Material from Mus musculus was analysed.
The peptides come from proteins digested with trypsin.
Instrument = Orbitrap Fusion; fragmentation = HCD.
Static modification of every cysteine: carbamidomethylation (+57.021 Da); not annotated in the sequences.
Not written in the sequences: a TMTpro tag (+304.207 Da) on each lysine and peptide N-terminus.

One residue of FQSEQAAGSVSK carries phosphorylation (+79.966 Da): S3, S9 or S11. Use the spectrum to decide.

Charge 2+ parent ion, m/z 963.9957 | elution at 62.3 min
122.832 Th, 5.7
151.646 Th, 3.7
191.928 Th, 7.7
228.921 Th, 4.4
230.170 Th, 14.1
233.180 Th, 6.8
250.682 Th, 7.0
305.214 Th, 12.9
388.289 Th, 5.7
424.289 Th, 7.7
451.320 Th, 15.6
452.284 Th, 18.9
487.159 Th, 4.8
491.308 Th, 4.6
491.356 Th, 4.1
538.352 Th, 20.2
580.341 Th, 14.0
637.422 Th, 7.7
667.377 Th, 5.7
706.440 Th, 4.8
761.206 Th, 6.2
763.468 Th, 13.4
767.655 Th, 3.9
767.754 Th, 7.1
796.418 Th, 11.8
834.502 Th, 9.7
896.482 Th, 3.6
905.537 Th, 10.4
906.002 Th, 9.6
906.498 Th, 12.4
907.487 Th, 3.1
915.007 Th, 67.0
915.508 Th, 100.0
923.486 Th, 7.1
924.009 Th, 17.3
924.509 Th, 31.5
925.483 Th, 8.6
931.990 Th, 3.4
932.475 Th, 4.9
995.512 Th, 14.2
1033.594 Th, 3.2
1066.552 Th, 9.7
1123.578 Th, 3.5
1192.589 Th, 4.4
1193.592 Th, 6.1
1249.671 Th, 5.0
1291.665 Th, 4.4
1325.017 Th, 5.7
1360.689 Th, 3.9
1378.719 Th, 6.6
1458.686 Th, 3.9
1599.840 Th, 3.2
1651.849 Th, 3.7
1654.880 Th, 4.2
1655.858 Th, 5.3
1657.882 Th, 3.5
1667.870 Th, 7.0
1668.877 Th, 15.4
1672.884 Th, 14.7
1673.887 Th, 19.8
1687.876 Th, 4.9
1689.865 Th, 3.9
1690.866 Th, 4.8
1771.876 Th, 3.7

S9 accounts for y_2 at 538.352 and y_3 at 637.422, which S11 cannot do. What is seen for b_4 at 796.418, b_6 at 995.512 and b_7 at 1066.552 fits S9 and does not fit S3. site: S9 | peptide: FQSEQAAGS[+79.9663]VSK.

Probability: 0.99
Explained peaks: 451.32 is y_1 +K, 538.35 is y_2 +S, 637.42 is y_3 +V, 932.48 is y_6 +AGS[+79.9663], 452.28 is b_1 +F, 580.34 is b_2 +Q, 667.38 is b_3 +S, 796.42 is b_4 +E, 995.51 is b_6 +QA, 1066.55 is b_7 +A, 1123.58 is b_8 +G, 706.44 is y_4-H3PO4, 763.47 is y_5-H3PO4, 834.50 is y_6-H3PO4, 905.54 is y_7-H3PO4, 1033.59 is y_8-H3PO4, 1249.67 is y_10-H3PO4, 1192.59 is b_9-H3PO4, 1291.67 is b_10-H3PO4, 424.29 is a_1, 915.01 is prec-H3PO4++, 305.21 is tag ion, 915.51 is prec-H3PO4++ iso1, 1193.59 is b_9-H3PO4 iso1